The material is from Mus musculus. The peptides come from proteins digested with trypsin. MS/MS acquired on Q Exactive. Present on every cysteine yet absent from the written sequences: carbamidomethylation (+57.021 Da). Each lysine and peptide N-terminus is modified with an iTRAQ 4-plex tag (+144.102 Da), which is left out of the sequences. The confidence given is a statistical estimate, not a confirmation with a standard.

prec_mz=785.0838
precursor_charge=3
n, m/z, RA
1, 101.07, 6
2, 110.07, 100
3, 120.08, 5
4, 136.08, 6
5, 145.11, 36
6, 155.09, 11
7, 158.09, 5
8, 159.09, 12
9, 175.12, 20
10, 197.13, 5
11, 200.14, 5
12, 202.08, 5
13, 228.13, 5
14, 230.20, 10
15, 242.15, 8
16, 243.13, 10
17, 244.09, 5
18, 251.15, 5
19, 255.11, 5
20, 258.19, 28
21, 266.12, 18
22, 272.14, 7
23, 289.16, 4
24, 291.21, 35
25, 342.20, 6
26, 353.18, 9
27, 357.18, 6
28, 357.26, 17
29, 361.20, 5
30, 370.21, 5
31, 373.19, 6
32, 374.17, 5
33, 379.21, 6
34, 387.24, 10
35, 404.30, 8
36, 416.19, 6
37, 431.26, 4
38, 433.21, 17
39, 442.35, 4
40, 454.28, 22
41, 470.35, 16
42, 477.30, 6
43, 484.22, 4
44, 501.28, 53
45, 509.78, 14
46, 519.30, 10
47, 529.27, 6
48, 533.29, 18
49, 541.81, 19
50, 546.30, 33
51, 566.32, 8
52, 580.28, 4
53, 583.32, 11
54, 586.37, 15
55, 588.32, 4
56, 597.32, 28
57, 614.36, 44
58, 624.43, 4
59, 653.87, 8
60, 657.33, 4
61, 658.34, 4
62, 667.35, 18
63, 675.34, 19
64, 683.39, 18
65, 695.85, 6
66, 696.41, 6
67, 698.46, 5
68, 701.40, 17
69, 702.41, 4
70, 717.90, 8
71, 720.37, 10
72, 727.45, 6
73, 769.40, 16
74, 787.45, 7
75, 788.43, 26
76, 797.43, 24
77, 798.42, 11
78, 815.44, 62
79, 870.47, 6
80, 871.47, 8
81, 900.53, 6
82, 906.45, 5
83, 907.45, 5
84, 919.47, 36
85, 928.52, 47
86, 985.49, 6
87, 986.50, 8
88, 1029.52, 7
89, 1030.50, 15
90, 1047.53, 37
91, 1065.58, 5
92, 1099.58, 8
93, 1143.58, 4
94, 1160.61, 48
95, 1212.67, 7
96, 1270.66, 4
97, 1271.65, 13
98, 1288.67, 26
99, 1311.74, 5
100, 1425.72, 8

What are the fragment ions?
101.07 Q immonium; 110.07 H immonium; 145.11 tag ion; 158.09 y1-NH3; 175.12 y1; 200.14 internal-NI-CO; 202.08 internal-SN; 228.13 internal-NI; 230.20 a1; 242.15 internal-QL; 243.13 internal-LE; 244.09 internal-EN; 251.15 internal-LH; 258.19 b1; 266.12 internal-HQ; 272.14 y2-NH3; 289.16 y2; 357.18 internal-ENI; 370.21 internal-QLQ; 373.19 internal-LQM; 374.17 internal-MLE; 379.21 internal-LHQ; 387.24 b2; 416.19 y4-NH3; 433.21 y4; 501.28 b3; 529.27 y5-NH3; 533.29 b8²⁺; 546.30 y5; 586.37 a4; 588.32 b9-H2O²⁺; 597.32 b9²⁺; 614.36 b4; 653.87 b10²⁺; 657.33 y6-H2O; 675.34 y6; 683.39 b5-H2O; 701.40 b5; 717.90 b11²⁺; 787.45 a6; 788.43 y7; 797.43 b6-H2O; 815.44 b6; 900.53 a7; 919.47 y8; 928.52 b7; 1029.52 y9-H2O; 1030.50 y9-NH3; 1047.53 y9; 1065.58 b8; 1143.58 y10-NH3; 1160.61 y10; 1270.66 y11-H2O; 1271.65 y11-NH3; 1288.67 y11; 1425.72 y12

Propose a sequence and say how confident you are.
- IENISNLHQLQMLELGSNR (secure, 99%)

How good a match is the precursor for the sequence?
Theory gives m/z 785.0853; the error is then -2.0 ppm.